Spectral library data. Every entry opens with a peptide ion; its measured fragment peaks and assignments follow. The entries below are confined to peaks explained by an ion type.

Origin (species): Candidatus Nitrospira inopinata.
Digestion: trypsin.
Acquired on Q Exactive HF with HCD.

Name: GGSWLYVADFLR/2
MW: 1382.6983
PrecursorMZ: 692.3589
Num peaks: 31
120.081 9 imm(F)
136.076 4 imm(Y)
158.093 2 y1-NH3
159.092 47 imm(W)
175.119 19 y1
202.083 3 b3
246.124 6 internal SW-CO
249.161 2 internal LY-CO
256.108 6 internal SW-H2O
271.176 3 y2-NH3
272.174 19 internal WL-CO
274.119 9 internal SW
277.154 2 internal LY
288.204 3 y2
300.172 6 internal WL
360.168 14 a4
370.152 13 b4-H2O
388.162 5 b4
418.246 3 y3-NH3
435.272 27 y3
473.252 9 a5
483.236 7 b5-H2O
501.246 3 b5
550.300 11 y4
621.337 30 y5
646.301 3 b6-H2O
720.405 43 y6
866.443 3 y7-NH3
883.469 100 y7
996.553 42 y8
1182.626 3 y9
Confidence: 0.99

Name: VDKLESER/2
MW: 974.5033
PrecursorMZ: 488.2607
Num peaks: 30
72.082 51 imm(V)
84.045 3 imm(E-H2O)
84.082 51 imm(K-NH3)
86.097 5 imm(L/I)
112.087 4 imm(R-NH3)
158.092 3 y1-NH3
175.119 32 y1
187.108 15 a2
215.103 11 b2
244.130 25 internal DK
304.161 2 y2
325.188 6 b3-H2O
343.197 4 b3
357.213 6 internal DKL
372.699 15 y6-NH3²⁺
374.165 3 y3-NH3
381.212 50 y6²⁺
391.194 26 y3
429.720 8 y7-H2O²⁺
430.214 3 y7-NH3²⁺
438.272 8 b4-H2O
438.726 45 y7²⁺
456.283 13 b4
458.264 3 internal KLES
502.227 6 y4-H2O
520.237 75 y4
616.294 2 y5-NH3
633.321 100 y5
761.417 25 y6
876.443 19 y7
Confidence: 0.99

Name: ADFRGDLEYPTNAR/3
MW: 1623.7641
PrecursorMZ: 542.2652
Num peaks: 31
120.081 4 imm(F)
136.076 99 imm(Y)
158.093 3 y1-NH3
159.077 2 a2
171.113 5 internal PT-CO
175.119 12 y1
187.072 2 b2
199.108 2 internal PT
229.130 2 y2-NH3
246.157 2 y2
279.654 36 y5²⁺
313.151 2 internal PTN
343.173 4 y3-NH3
360.200 9 y3
361.183 3 y6²⁺
384.190 2 internal PTNA
443.238 6 y4-H2O
461.248 28 y4
476.226 11 internal DFRG
490.242 2 b4
540.290 10 y5-H2O
558.301 100 y5
662.290 20 b6
704.338 3 y6-NH3
721.364 18 y6
775.375 15 b7
833.380 4 y7-NH3
876.422 12 a8
904.418 48 b8
1039.487 6 a9
1067.482 5 b9
Confidence: 0.99

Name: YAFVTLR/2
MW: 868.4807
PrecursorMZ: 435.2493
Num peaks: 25
72.082 3 imm(V)
86.097 23 imm(L/I)
112.087 3 imm(R-NH3)
120.081 23 imm(F)
136.076 66 imm(Y)
157.109 2 y1-H2O
158.093 9 y1-NH3
175.119 100 y1
187.145 2 internal TL-CO
191.118 2 internal AF-CO
207.113 35 a2
215.139 4 internal TL
219.113 1 internal AF
219.150 6 internal FV-CO
235.108 13 b2
247.144 2 internal FV
271.177 4 y2-NH3
288.204 2 y2
348.192 1 internal FVT
372.225 3 y3-NH3
382.177 1 b3
389.251 13 y3
488.320 14 y4
635.388 28 y5
706.426 12 y6
Confidence: 0.99